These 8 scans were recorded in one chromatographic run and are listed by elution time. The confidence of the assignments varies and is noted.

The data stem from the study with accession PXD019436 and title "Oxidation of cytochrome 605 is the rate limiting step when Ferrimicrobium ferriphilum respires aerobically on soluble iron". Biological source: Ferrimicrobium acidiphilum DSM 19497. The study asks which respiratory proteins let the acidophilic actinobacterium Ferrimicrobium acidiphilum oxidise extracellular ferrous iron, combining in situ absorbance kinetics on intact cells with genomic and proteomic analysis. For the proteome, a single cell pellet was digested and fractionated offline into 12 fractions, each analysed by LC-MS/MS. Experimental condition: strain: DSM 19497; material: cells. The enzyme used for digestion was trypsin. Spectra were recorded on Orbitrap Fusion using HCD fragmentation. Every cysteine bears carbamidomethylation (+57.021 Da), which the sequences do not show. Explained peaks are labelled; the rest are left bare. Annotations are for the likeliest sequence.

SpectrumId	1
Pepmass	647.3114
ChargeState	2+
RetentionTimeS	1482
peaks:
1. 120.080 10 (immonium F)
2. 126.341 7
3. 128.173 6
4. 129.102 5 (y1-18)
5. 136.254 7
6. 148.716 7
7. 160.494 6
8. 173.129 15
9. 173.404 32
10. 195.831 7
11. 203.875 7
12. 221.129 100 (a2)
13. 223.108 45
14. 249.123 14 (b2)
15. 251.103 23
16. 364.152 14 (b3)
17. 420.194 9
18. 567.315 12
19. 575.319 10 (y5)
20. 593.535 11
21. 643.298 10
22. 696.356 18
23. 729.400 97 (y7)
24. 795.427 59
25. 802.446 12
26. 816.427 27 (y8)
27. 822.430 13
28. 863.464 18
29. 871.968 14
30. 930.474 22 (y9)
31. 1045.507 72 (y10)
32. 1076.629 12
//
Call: TFDNSPGPVTMK (0.90)
Stretches of unproven order: T1-F2, P6-G7, P8-K12

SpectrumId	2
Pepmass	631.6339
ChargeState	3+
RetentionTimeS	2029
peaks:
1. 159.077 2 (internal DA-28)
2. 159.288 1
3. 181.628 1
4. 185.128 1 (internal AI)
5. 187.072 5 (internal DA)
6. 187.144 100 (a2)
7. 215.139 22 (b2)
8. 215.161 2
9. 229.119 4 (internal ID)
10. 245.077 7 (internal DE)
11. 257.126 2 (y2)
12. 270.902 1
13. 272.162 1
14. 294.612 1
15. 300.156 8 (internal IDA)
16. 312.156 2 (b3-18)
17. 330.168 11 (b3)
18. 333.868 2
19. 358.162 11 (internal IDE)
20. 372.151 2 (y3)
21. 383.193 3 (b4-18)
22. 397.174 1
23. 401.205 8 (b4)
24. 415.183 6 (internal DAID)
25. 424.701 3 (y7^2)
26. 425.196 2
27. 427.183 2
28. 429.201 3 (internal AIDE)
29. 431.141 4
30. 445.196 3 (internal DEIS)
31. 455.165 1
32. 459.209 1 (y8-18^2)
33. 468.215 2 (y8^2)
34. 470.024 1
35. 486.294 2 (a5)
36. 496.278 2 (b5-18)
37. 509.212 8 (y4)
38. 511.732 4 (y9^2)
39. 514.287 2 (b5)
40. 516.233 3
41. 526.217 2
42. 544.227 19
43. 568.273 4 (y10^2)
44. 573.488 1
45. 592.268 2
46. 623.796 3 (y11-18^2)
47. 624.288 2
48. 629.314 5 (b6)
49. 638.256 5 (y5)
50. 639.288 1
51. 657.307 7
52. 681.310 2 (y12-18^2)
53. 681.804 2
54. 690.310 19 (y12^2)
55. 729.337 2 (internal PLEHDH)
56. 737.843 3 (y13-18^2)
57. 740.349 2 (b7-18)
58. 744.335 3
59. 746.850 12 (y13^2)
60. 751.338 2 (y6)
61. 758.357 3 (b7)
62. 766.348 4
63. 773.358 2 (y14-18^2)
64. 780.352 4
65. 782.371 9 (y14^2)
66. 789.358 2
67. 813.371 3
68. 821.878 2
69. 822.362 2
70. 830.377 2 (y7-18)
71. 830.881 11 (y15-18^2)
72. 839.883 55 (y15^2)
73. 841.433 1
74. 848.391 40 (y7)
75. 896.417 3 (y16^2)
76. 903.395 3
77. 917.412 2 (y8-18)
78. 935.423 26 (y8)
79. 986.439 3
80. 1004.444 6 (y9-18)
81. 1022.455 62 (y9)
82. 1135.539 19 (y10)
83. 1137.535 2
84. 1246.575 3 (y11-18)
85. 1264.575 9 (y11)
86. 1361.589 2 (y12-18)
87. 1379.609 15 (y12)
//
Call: TIDAIDEISSPLEHDHT (0.99)
Stretches of unproven order: H16-T17

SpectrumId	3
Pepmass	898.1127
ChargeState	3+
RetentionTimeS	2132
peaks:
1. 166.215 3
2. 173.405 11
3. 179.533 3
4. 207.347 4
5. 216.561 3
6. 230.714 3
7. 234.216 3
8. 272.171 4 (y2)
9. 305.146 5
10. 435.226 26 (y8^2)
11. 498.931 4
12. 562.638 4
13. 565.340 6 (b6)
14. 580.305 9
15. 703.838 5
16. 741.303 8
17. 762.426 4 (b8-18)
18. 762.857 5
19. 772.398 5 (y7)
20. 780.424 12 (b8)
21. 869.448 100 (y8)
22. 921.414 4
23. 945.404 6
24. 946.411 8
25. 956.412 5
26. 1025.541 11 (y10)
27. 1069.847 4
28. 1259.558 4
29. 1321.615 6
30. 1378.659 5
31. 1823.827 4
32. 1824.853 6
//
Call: VTPPAVSQPANDDLDFGVPGVQSEPR (0.60)

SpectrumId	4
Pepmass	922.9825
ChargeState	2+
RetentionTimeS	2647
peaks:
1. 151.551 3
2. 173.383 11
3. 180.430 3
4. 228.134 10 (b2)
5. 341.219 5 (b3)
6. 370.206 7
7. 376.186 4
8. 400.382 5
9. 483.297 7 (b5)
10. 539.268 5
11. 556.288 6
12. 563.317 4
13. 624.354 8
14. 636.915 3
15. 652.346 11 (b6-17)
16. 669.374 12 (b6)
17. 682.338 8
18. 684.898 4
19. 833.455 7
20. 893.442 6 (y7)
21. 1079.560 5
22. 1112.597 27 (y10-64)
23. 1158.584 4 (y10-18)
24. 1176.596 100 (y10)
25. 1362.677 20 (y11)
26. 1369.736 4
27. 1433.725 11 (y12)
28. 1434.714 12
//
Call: LNLAAWPSVVETM[Oxidation]IER (0.90)
Stretches of unproven order: L1-N2, P7-V9, V10-R16

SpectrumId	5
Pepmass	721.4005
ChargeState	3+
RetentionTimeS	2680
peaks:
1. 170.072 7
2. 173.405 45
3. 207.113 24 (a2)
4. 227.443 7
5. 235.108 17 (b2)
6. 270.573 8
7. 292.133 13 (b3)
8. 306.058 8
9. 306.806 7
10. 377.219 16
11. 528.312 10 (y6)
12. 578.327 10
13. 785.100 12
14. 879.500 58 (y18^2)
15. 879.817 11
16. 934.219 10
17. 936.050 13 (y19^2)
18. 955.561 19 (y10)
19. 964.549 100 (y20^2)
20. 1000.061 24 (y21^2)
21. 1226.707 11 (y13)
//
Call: YAGIGDVFIATVKDALPGAGVK (0.90)
Stretches of unproven order: G5-I9, A10-V12, K13-L16, P17-K22

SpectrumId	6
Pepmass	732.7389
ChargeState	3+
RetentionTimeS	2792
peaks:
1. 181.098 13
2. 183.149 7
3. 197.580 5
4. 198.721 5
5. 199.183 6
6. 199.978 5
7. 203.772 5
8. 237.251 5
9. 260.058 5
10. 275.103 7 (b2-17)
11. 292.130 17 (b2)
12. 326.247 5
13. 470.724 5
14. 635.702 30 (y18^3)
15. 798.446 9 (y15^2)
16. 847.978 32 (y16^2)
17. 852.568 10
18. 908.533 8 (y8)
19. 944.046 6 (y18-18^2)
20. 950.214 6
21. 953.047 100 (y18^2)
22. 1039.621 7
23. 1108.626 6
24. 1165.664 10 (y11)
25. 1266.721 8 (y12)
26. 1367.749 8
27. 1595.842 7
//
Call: YQPIVDLTTGSIAHLEALVR (0.90)
Stretches of unproven order: Y1-Q2, P3-I4, D6-T8, G10-I12, A13-R20

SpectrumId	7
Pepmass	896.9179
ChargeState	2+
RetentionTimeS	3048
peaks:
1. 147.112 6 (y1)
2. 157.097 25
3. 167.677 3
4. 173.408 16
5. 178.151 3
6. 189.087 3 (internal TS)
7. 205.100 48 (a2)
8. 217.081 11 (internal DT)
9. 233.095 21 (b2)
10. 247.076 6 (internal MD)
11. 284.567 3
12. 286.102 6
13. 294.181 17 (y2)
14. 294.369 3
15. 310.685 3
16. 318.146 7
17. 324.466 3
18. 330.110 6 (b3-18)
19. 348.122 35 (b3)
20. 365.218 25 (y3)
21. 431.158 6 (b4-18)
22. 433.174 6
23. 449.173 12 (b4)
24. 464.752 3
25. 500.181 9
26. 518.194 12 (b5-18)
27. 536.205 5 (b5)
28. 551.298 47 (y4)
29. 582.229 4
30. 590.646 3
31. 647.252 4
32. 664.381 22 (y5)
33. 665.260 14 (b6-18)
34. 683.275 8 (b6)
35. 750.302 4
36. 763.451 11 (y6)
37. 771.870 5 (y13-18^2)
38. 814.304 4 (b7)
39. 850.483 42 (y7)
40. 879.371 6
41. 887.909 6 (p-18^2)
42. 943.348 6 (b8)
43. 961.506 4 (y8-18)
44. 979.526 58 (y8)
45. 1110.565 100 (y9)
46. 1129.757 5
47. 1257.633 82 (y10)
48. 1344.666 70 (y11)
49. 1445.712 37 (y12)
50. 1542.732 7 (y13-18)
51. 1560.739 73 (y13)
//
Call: TMDTSFMESVIWAFK (0.99)
Stretches of unproven order: T1-M2

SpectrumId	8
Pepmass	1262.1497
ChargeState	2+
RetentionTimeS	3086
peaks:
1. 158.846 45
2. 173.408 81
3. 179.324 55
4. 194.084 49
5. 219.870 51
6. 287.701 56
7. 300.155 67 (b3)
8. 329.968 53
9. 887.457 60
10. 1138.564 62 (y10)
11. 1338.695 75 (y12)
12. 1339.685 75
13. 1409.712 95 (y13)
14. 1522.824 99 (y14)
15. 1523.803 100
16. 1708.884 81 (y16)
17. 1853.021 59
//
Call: ALDITDWSVLASILESHGLEPEK (0.90)
Stretches of unproven order: A1-D3, I4-W7, S8-V9, S12-I13, L14-K23